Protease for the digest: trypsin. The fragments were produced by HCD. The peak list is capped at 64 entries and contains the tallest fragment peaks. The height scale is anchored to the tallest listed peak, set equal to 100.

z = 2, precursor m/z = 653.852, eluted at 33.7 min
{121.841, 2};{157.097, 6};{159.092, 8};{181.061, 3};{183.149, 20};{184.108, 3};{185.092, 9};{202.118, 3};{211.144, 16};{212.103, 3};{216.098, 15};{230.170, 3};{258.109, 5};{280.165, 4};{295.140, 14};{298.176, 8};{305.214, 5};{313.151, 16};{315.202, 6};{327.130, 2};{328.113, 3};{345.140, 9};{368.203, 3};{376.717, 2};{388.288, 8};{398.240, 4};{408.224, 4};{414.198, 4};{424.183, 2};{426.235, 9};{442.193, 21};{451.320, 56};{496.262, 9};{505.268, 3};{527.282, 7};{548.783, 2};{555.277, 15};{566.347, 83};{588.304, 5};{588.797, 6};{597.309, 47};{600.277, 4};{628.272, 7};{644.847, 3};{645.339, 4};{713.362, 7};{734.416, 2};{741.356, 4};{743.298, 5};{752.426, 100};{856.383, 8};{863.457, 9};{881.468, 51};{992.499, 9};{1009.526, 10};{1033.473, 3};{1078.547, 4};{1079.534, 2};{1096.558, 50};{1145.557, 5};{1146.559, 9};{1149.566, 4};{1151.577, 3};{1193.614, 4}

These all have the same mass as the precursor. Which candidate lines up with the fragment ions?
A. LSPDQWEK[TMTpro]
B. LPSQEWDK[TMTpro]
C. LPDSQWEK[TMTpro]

Choice B (LPSQEWDK[TMTpro]). Matched b and y fragment ions: 7 for A, 16 for B and 7 for C.

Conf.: 99%
Ion assignments: 157.097 (int PS-CO), 159.092 (W immonium), 183.149 (a2), 185.092 (int PS), 211.144 (b2), 216.098 (int SQ), 258.109 (int QE), 280.165 (b3-H2O), 295.140 (int PSQ-H2O), 298.176 (b3), 305.214 (cleaved tag), 313.151 (int PSQ), 327.130 (int SQE-H2O), 345.140 (int SQE), 398.240 (a4), 408.224 (b4-H2O), 426.235 (b4), 442.193 (int PSQE), 451.320 (y1), 496.262 (y5-H2O^2), 505.268 (y5^2), 527.282 (a5), 548.783 (y6^2), 555.277 (b5), 566.347 (y2), 588.304 (y7-H2O^2), 588.797 (y7-NH3^2), 597.309 (y7^2), 628.272 (int PSQEW), 644.847 (precursor-H2O^2), 645.339 (precursor-NH3^2), 713.362 (a6), 734.416 (y3-H2O), 741.356 (b6), 743.298 (int PSQEWD), 752.426 (y3), 856.383 (b7), 863.457 (y4-H2O), 881.468 (y4), 992.499 (y5-NH3), 1009.526 (y5), 1078.547 (y6-H2O), 1079.534 (y6-NH3), 1096.558 (y6), 1193.614 (y7)